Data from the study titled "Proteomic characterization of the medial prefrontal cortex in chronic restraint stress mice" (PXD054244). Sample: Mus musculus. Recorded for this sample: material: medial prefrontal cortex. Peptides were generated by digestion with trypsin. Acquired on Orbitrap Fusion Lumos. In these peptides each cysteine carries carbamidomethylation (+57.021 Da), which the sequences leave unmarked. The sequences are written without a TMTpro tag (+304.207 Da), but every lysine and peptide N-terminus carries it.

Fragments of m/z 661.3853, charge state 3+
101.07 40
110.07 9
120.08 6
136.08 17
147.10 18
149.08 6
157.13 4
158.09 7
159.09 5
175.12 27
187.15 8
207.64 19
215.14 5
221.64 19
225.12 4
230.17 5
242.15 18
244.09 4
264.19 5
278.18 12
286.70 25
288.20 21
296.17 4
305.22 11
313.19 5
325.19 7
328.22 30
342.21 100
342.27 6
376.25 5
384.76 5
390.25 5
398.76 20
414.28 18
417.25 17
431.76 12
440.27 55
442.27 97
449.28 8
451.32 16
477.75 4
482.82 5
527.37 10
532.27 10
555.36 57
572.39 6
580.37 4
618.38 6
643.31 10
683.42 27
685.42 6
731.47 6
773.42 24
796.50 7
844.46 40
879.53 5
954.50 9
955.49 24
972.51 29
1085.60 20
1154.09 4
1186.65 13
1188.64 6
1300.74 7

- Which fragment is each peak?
  imm(Q) 101.07
imm(H) 110.07
y(1)-NH3 158.09
y(1) 175.12
internal LT-CO 187.15
internal LT 215.14
b(1)++ 221.64
internal LQ 242.15
internal QD 244.09
b(2)++ 278.18
y(2) 288.20
tag ion 305.22
internal IQA 313.19
b(3)++ 342.21
b(4)-NH3++ 390.25
b(4)++ 398.76
a(1) 414.28
y(3) 417.25
b(5)-H2O++ 440.27
b(1) 442.27
b(5)++ 449.28
y(8)-H2O++ 477.75
a(2) 527.37
y(4) 532.27
b(2) 555.36
y(5)-NH3 643.31
b(3) 683.42
y(6) 773.42
b(4) 796.50
y(7) 844.46
b(5)-H2O 879.53
y(8)-H2O 954.50
y(8)-NH3 955.49
y(8) 972.51
y(9) 1085.60
y(10) 1186.65

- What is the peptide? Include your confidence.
  HLQLTIQALQDELR
Chance of being right: 99%
Could also be: nothing close

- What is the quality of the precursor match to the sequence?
  Error in ppm: +3.0 (calculated m/z 661.3833).

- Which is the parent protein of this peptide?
  ERC protein 2 (Erc2, Q6PH08), residues 220 to 233.